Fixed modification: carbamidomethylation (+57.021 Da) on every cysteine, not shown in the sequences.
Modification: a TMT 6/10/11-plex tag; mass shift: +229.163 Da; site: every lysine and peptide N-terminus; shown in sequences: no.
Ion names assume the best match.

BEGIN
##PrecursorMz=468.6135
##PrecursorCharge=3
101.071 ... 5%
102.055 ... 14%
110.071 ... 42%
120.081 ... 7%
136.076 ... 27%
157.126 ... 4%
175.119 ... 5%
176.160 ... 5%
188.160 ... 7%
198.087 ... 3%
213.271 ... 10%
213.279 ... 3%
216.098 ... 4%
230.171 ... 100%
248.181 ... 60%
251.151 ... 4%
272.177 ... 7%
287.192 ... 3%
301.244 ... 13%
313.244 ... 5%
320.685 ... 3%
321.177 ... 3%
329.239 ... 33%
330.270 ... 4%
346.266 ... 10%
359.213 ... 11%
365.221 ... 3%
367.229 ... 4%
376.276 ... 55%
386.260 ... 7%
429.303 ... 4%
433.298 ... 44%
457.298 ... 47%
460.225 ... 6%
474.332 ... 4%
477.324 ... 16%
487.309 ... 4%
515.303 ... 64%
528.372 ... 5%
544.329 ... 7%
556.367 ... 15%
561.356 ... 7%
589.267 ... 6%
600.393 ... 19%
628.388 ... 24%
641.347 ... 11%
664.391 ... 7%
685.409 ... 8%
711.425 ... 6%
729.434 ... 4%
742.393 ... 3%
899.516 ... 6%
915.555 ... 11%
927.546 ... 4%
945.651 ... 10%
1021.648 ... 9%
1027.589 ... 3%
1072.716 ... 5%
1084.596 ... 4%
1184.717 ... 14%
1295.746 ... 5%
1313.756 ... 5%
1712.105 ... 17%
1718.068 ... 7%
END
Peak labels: 101.071: Imm-Q, 102.055: Imm-E, 230.171: whole tag, 301.244: a1, 329.239: b1, 376.276: y1, 433.298: y2, 487.309: a3, 515.303: b3, 544.329: y3-NH3, 561.356: y3, 600.393: a4, 628.388: b4, 711.425: b5-H2O, 729.434: b5
Candidate: VEGITNQGK, 0.98
Molecular formula: C55[13C]8H108N14[15N]2O19 | Mass error: +0.1 ppm | Share of listed intensity explained: 46% | Backbone bonds with an ion: 7 of 8 | Source protein: Ribosome-binding protein 1 (RRBP1, Q9P2E9) | Taxon: Homo sapiens | Neutral mass: 1402.819 Da | Order not shown by the fragments: E2-G3

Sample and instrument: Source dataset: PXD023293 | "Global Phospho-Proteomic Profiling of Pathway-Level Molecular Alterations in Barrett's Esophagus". The sample material stems from Homo sapiens. Experimental condition: material: esophageal biopsy; multiplexed: Barrett's esophagus, paired adjacent normal and non-Barrett's control biopsies. For digestion, trypsin was used. Data were collected on Q Exactive HF-X. Processing: isotope clusters collapsed and converted to charge 1; other peaks left as measured.